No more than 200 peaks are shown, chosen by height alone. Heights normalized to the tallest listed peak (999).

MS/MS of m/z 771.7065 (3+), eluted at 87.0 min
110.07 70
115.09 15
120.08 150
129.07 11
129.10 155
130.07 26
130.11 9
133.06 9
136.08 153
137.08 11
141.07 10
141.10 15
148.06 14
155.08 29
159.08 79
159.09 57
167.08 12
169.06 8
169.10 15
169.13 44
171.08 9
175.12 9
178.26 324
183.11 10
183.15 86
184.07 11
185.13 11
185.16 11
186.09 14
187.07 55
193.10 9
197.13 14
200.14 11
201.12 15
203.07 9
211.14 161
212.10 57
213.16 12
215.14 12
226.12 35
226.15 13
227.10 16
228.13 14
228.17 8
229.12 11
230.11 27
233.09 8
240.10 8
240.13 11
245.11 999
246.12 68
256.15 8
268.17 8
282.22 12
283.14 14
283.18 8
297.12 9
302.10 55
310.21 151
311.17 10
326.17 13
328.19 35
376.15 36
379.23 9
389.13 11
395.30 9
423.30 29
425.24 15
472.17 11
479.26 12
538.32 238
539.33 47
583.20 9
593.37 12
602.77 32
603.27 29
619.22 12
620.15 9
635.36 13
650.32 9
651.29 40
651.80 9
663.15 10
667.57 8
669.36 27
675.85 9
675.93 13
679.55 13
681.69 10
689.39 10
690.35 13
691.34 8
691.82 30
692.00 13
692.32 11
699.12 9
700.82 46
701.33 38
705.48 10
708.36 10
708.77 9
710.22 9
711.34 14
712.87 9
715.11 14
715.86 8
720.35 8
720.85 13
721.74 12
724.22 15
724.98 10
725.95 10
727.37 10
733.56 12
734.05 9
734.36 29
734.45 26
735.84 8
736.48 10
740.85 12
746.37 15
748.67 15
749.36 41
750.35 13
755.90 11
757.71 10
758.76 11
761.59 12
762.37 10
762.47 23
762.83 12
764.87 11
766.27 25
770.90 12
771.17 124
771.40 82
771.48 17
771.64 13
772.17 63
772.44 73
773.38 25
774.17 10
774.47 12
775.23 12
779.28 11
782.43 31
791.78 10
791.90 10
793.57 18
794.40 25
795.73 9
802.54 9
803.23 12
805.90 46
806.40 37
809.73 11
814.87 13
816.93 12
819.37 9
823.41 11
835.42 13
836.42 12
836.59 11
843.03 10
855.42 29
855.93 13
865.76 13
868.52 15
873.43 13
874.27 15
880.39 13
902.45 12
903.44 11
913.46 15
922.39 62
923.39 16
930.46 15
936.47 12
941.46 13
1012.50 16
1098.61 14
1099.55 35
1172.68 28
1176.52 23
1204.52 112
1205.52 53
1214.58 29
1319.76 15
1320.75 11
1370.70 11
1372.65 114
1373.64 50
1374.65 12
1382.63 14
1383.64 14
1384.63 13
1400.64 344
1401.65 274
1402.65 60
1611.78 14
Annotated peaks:
mz,ion
148.06,y(1)
245.11,y(2)
376.15,y(3)
1099.55,y(20)++
187.07,b(2)
302.10,b(3)
389.13,b(4)
619.22,b(6)
922.39,b(8)
1204.52,b(11)
602.77,b(11)++
651.29,b(12)++
1400.64,b(13)
700.82,b(13)++
749.36,b(14)++
805.90,b(15)++
855.42,b(16)++
227.10,y(2)-H2O
169.06,b(2)-H2O
472.17,b(5)-H2O
1382.63,b(13)-H2O
691.82,b(13)-H2O++
159.08,a(2)
1372.65,a(13)
141.10,int(AP-CO)
169.10,int(AP)
169.13,int(PV-CO)
183.15,int(PL-CO)
185.16,int(LV-CO)
186.09,int(NA)
197.13,int(PV)
201.12,int(ID-CO)
203.07,int(DS)
211.14,int(PL)
212.10,int(PN)
213.16,int(LV)
229.12,int(ID)
268.17,int(APV)
283.14,int(PNA)
310.21,int(VPL)
328.19,int(VID)
423.30,int(PLVI)
479.26,int(PNAPV)
538.32,int(PLVID)
669.36,int(PLVIDM)
120.08,imm(F)
246.12,y(2) isotope
539.33,int(PLVID) isotope
603.27,b(11)++ isotope
651.80,b(12)++ isotope
692.32,b(13)-H2O++ isotope
701.33,b(13)++ isotope
806.40,b(15)++ isotope
855.93,b(16)++ isotope
923.39,b(8) isotope
1205.52,b(11) isotope
1373.64,a(13) isotope
1374.65,a(13) 2nd isotope
1383.64,b(13)-H2O isotope
1401.65,b(13) isotope
1402.65,b(13) 2nd isotope
Candidates:
* DADSTEFRPNAPVPLVIDMPE (99%)
Molecular formula: C101H157N25O35S
Monoisotopic mass: 2312.0995 Da
Mass error: -0.8 ppm
Cleavages seen: 15 of 20
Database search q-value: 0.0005
From protein: CTP synthase 2 (CTPS2, Q9NRF8)
Position in protein: 418-438
Protein's organism: Homo sapiens
Observed mass: 2312.098 Da
Order taken from the database: T5-E6, F7-R8, P9-A11, I17-D18

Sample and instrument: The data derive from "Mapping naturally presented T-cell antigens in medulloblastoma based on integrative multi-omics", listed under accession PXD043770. Sample species: Homo sapiens. Sample details: material: brain tumor tissue; clinical group: medulloblastoma; extract: HLA class II immunoprecipitation (Tü39 and L243). Peptides analyzed as is, no protease digest. Setup: Orbitrap Fusion Lumos, HCD.